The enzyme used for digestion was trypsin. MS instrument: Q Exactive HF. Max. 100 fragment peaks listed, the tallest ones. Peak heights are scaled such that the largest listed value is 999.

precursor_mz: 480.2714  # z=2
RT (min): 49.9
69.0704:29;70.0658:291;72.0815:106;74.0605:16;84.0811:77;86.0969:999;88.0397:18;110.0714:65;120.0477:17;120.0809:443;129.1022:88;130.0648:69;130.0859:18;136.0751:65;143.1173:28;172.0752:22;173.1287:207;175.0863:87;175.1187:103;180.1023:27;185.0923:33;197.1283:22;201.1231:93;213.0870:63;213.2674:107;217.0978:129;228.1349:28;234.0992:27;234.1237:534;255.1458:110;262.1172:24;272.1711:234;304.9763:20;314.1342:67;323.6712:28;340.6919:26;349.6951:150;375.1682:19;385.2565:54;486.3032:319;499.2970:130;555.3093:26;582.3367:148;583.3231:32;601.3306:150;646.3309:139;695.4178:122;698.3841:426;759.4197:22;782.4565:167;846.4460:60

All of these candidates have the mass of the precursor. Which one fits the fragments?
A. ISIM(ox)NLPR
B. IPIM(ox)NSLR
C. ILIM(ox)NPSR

A, ISIM(ox)NLPR. Matching b and y ions: 9 for A, 2 for B and 4 for C.

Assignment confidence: near certain, 99%
Explained peaks: 70.0658: P immonium, 86.0969: L/I immonium, 173.1287: a2, 175.1187: y1, 201.1231: b2, 255.1458: y2-NH3, 272.1711: y2, 323.6712: y5(2+), 375.1682: int IM(ox)N, 385.2565: y3, 499.2970: y4, 582.3367: y5-CH4SO, 646.3309: y5, 695.4178: y6-CH4SO, 759.4197: y6, 846.4460: y7